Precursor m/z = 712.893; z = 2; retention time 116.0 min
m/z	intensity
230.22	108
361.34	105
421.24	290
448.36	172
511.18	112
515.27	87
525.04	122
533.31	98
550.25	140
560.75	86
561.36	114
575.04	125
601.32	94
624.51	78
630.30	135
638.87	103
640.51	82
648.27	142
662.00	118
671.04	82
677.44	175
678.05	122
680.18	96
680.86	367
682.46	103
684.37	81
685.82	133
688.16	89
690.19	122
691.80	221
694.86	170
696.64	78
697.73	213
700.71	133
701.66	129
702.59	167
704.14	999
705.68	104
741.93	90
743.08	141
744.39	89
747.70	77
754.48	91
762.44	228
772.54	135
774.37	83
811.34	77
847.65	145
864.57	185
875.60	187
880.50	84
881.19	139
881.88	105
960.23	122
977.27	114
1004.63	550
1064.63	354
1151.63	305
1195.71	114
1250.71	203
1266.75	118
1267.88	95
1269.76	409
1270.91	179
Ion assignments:
b1	361.34
y3	421.24
b2	448.36
a3 or y4-NH3	533.31
y4	550.25
b3	561.36
b4-H2O	630.30
b4	648.27
parent-H2O^2+	704.14
b5-H2O	744.39
b5	762.44
y7	864.57
b6	875.60
b7	1004.63
y9	1064.63
b8	1151.63
b9	1250.71
Proposed peptide: [+229.1629]-MSLSNLEFVR
Match probability: 99%
Alternative assignments: none in contention
Mods: a TMT 6/10/11-plex tag on the N-terminus | Calculated monoisotopic mass: 1423.7696 Da | Intensity explained: 42% | Observed mass: 1423.771 Da | Order not fixed by the main ion series: none

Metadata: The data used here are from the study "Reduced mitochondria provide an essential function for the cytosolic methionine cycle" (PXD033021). Organism of origin: Paratrimastix pyriformis. Sample conditions: material: cells; tmt channels: differential centrifugation subcellular fractions (LOPIT). Protease for the digest: trypsin. Precursors were fragmented using CID; instrument: Orbitrap Fusion. Expect fragment mass errors of up to 0.5 m/z.